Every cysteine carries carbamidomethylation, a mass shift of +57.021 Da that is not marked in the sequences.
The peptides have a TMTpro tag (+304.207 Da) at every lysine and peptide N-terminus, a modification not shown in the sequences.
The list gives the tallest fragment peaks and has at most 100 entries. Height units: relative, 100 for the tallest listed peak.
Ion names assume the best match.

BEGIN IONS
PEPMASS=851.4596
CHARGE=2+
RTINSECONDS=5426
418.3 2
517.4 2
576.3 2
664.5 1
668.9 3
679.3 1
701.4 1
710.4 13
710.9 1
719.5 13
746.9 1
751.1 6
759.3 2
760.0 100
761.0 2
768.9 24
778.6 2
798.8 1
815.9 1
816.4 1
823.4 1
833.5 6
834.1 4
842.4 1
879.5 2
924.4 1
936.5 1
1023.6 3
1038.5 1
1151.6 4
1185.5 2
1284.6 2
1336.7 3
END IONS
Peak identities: b1 +I (418.3), b2 +V (517.4), b3 +F (664.5), b7 (1023.6), b9 +GA (1151.6), b11 +GQ (1336.7)
Rank 1: IVFNTGSGAGQTVF
Conf.: near certain, 99%
Alternatives: -
Modifications: only the fixed ones
Chemical formula: C71[13C]7H121N17[15N]2O23
Precursor mass error: -0.7 ppm
Bonds covered: 6 of 13
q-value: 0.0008
Protein's organism: Streptomyces formicae
Cleavage: one end was not made by the enzyme
Residues the ladder does not order: N4-S7, G8-A9, G10-Q11, T12-F14

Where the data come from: The origin of the sample is Streptomyces formicae. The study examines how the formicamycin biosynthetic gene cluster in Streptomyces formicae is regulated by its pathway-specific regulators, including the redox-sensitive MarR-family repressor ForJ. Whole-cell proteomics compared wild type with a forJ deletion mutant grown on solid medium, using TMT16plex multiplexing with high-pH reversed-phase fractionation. Experimental condition: material: whole-cell biomass; medium: SFM agar; time: 5 days growth. The peptides result from digestion with trypsin. Fragment spectra were generated by CID and measured on Orbitrap Eclipse. Low-resolution MS/MS; allow 0.5 m/z on fragment masses.